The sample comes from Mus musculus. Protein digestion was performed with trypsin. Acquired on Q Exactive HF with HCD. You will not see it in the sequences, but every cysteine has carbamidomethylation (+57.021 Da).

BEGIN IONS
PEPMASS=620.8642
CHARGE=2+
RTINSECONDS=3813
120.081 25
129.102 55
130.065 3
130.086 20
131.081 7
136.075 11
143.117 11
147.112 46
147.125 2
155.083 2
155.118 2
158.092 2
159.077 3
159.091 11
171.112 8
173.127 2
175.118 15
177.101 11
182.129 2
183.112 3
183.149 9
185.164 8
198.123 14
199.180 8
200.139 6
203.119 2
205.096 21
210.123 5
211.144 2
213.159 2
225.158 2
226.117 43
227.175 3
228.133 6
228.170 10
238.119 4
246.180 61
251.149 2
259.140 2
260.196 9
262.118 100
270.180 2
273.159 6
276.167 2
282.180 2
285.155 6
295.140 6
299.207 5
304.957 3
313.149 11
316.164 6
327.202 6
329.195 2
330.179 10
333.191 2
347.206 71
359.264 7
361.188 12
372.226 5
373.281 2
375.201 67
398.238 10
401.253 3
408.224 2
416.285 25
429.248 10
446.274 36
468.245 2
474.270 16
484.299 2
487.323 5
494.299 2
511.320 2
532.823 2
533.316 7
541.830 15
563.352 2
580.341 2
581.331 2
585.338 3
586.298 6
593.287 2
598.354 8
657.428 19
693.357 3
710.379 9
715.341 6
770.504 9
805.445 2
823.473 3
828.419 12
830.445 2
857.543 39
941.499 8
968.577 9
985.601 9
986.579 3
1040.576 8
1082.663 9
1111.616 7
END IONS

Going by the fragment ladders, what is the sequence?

Since the precursor at m/z 620.8642 has charge 2+, its neutral mass is 1239.714 Da.

Series: y; read from: C-terminus; start: water plus a proton (19.018):
y1 147.112: +128.094 = K
y2 260.196: +113.084 = L/I
y3 373.281: +113.085 = L/I
y4 487.323: +114.042 = N
y6 657.428: +170.105 = perhaps A + V, or G + L/I (order unknown)
y7 770.504: +113.076 = L/I
y8 857.543: +87.039 = S
y9 985.601: +128.058 = Q
y10 1082.663: +97.062 = P
Beyond the last y ion, up to the whole peptide (MH+): 158.06 = perhaps A + S, or G + T (order unknown)

Together the steps give [gap 158.06]PQSL[gap 170.105]NLLK, with each open stretch written as its mass. L = Leu or Ile.

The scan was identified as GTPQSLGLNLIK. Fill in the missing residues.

GT weighs 158.069, for the gap of 158.06.
GL weighs 170.106, for the gap of 170.105.
The peptide's calculated mass is 1239.719 Da.

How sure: secure
Annotated peaks: 129.10 is y1-H2O; 147.11 is y1; 857.54 is y8; 130.09 is y1-NH3; 657.43 is y6; 541.83 is y10²⁺; 985.60 is y9; 260.20 is y2; 968.58 is y9-NH3; 1082.66 is y10; 770.50 is y7; 533.32 is y10-NH3²⁺; 131.08 is a2; 228.13 is a3; 487.32 is y4; 238.12 is b3-H2O; 159.08 is b2; 373.28 is y3; 484.30 is y9-H2O²⁺; 532.82 is y10-H2O²⁺